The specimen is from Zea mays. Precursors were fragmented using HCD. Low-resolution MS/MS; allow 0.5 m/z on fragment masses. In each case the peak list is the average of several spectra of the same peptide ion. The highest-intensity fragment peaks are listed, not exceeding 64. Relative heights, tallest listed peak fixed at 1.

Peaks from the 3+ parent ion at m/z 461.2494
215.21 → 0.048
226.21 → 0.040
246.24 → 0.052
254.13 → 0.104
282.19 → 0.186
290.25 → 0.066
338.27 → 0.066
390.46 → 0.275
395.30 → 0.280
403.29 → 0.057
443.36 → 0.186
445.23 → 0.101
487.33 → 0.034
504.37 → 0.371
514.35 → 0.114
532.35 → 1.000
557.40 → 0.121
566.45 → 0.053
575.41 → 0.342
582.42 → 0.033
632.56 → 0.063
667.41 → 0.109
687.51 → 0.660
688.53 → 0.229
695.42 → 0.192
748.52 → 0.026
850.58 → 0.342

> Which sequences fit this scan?
HISGHYILATNR
Conf.: near certain

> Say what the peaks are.
b3 338.27, y3 390.46, b4 395.30, y4-H2O 443.36, a5 504.37, b5 532.35, y5-NH3 or y10-H2O^2 557.40, y10^2 566.45, a6 667.41, y6 687.51, y6+i 688.53, b6 695.42, y7 850.58

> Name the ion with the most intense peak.
The peak at m/z 532.35 comes from b5, that is, the first 5 residues (HISGH), charge 1+.